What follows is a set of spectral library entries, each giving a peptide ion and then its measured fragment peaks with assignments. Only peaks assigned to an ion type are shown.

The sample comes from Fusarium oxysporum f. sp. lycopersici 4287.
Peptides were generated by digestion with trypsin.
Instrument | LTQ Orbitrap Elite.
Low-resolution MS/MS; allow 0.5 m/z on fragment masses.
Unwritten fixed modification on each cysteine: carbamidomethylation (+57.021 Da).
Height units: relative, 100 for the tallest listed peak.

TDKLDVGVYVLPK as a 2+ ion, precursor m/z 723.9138
129.19 90 y1-H2O
136.08 19 immonium Y
147.04 24 y1
199.17 9 b2-H2O
226.16 38 y2-H2O
244.11 100 y2
327.27 11 b3-H2O
339.26 9 y3-H2O
345.29 9 b3
357.32 32 y3
430.24 16 a4
458.28 16 b4
573.28 15 b5
672.53 11 b6
711.44 7 b7-H2O
775.55 11 y7
874.69 12 y8
875.63 7 y8 M+1
989.66 11 y9
1090.58 13 b10
Confidence: very high, 99%

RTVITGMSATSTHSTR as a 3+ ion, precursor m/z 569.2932
129.22 21 a1
175.16 34 y1
250.88 35 y4(2+)
258.18 16 b2
276.15 21 y2
363.14 75 y3
364.23 19 y3 M+1
395.40 24 y7(2+)
415.00 59 b8-H2O(2+)
500.44 45 y4
553.66 26 b11(2+)
571.39 24 b5
601.44 37 y5
628.45 100 b6
629.41 43 b6 M+1
688.34 90 y6
759.48 33 b7
789.39 69 y7
790.43 32 y7 M+1
860.61 28 y8
861.52 15 y8 M+1
917.47 21 b9
947.60 32 y9
948.54 23 y9 M+1
1018.66 14 b10
Confidence: very high, 99%